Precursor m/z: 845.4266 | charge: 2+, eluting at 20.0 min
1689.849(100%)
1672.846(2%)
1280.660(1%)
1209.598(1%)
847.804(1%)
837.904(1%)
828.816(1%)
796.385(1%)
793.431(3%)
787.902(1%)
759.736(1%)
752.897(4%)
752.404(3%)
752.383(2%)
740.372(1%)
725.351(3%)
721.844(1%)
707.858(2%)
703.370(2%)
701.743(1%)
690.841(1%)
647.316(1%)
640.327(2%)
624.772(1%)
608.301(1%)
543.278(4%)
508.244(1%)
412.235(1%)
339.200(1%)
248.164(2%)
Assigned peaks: 248.164 y2+ +TK | 725.351 y6+ | 796.385 y7+ +A | 752.383 y13++ | 543.278 b5+ | 793.431 b7+ +HL | 640.327 b12++ | 721.844 b13++ +Y | 1689.849 precursor+
Sequence: ADVKEHLTAENAYTK - strong
Mods: none
Chemical formula: C73H116N20O26
Calculated monoisotopic mass: 1688.8370 Da
Precursor mass error: +1.0 ppm
Share of listed intensity explained: 79%
Bond coverage: 7 of 14
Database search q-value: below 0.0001
Protein: Protease II PtrB (ptrB, A0A0H3C724)
Protein positions: 81-95
Observed mass: 1688.839 Da
Order not fixed by the main ion series: A1-D2, V3-E5, H6-L7, E10-A12, T14-K15

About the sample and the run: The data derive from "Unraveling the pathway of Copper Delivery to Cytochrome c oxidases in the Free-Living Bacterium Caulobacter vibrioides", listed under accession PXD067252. The biological material was derived from Caulobacter vibrioides NA1000. Recorded for this sample: strain: NA1000; material: whole cells. Proteins were cut into peptides with trypsin. Instrument | timsTOF Pro.